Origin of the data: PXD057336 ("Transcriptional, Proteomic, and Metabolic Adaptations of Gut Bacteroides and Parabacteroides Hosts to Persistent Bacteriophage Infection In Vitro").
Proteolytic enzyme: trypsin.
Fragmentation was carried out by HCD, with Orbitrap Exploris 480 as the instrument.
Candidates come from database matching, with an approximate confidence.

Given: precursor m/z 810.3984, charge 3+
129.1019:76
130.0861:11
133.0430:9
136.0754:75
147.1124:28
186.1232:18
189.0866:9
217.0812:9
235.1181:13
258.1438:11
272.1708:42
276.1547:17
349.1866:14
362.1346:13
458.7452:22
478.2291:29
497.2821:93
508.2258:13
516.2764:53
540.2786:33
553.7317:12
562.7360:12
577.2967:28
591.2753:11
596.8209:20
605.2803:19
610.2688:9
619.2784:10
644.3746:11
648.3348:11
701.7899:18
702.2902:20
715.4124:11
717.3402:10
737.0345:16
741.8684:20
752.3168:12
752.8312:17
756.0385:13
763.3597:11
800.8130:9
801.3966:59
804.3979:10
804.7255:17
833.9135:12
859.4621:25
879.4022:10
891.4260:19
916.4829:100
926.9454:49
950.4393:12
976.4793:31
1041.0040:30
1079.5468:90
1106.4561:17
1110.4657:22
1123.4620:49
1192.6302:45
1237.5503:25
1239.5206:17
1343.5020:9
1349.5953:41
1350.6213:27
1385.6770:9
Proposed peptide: YGKEVADNC[Carbamidomethyl]SILYGGSAKPSNAK (secure)
Formula: C104H165N29O36S
Monoisotopic mass: 2428.1693 Da
Error: +1.7 ppm
Bond coverage: 16 of 22
Protein: Triosephosphate isomerase (tpiA, A0A139LST5)
Residues: 198-220
Taxon: Bacteroides intestinalis
What each peak is:
129.10 y1-18
130.09 y1-17
133.04 immonium C(cam)
136.08 immonium Y
147.11 y1
186.12 int(GK)
258.14 int(KE)
349.19 b3
458.75 y10^2+
478.23 b4
516.28 y5
540.28 y11^2+
553.73 b10-18^2+
562.74 b10^2+
577.30 b5
596.82 y12^2+
610.27 b11-18^2+
619.28 b11^2+
644.37 y6
648.33 b6
715.41 y7
737.03 y21^3+
756.04 y22^3+
763.36 b7
804.40 prec-18^3+
804.73 prec-17^3+
833.91 y16^2+
859.46 y9
891.43 y17^2+
916.48 y10
926.95 y18^2+
976.48 y19^2+
1041.00 y20^2+
1079.55 y11
1106.46 b10-18
1192.63 y12
1237.55 b11
Apparently also in the isolation window: DTYEC[Carbamidomethyl]AC[Carbamidomethyl]KWEEK/2 at m/z 809.82, with b2 217.08, y2 276.15, y4 591.28, y6 879.40, y7 950.44, y8 1110.47, b10 1343.50